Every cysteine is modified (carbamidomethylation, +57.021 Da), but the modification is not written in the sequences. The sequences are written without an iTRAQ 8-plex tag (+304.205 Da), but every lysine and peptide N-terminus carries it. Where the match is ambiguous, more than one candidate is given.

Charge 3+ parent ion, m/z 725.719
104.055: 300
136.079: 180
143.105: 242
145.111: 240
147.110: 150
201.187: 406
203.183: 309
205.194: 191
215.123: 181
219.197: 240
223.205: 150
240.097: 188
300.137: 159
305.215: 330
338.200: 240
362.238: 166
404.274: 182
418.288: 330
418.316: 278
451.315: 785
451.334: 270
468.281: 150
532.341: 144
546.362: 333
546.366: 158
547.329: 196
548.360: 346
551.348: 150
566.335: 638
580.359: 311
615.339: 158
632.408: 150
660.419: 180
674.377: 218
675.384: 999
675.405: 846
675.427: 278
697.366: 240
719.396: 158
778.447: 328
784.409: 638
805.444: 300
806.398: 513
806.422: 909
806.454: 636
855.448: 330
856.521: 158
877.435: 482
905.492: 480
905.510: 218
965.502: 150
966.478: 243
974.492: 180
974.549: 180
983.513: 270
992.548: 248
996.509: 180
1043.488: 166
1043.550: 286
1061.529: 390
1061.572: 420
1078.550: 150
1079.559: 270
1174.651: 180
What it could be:
1) LQEMVSSIQASMDK (0.99)
Modified residues: only the fixed ones
Share of listed intensity explained: 39%
Cleavages seen: 11 of 13
Measured neutral mass: 2174.135 Da
Residues whose order the peaks leave open: L1-Q2, S11-M12
Peak assignments:
- 104.055: imm(M)
- 305.215: cleaved tag
- 451.315: y1
- 546.362: b2
- 566.335: y2
- 675.405: b3
- 778.447: a4
- 784.409: y4
- 806.398: y12-H2O²⁺
- 806.454: b4
- 855.448: y5
- 905.510: b5
- 965.502: y6-H2O
- 966.478: y6-NH3
- 983.513: y6
- 992.548: b6
- 1061.572: b7-H2O
- 1079.559: b7
- 1174.651: b8-H2O

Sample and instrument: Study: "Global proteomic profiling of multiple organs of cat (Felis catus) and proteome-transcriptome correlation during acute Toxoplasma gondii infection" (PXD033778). Sampled organism(s): Felis catus. Experimental condition: time: 7 days post-infection. Proteolysis: trypsin. The experiment used TripleTOF 5600 as its mass spectrometer.